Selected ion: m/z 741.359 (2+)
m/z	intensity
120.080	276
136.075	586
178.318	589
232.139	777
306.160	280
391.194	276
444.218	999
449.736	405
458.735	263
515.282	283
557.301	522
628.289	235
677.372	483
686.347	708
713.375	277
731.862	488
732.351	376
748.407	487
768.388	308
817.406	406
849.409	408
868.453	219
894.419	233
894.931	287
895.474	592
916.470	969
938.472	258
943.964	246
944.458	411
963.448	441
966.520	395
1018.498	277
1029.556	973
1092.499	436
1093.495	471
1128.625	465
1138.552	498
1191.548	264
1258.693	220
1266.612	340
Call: TNGAGDAFAGGFLGAR, probability 90%
Formula: C64H96N20O21
Calculated monoisotopic mass: 1480.7059 Da
Share of listed intensity explained: 20%
Backbone bonds with an ion: 6 of 15
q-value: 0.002
Measured neutral mass: 1480.703 Da
Termini: one end was not made by the enzyme
Residues whose order the peaks leave open: T1-N2, G3-A4, G5-D6, G10-R16
Ion assignments: 677.372 is y_7, 748.407 is y_8, 895.474 is y_9, 966.520 is y_10, 1138.552 is y_12, 1266.612 is y_14, 732.351 is parent-H2O++, 120.080 is Imm-F

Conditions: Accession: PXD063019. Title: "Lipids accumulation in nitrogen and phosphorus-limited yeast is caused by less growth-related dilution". The study's record names Yarrowia lipolytica and Rhodotorula toruloides. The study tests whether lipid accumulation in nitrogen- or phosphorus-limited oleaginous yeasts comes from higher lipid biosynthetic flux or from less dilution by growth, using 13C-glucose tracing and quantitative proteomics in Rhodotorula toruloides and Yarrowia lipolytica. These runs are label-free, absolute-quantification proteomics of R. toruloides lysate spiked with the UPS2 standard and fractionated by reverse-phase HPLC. Experimental condition: strain: IFO0880; material: cells; method: label-free data-dependent acquisition, Orbitrap Fusion Lumos. Proteolytic enzyme: trypsin. Peptides were fragmented with HCD.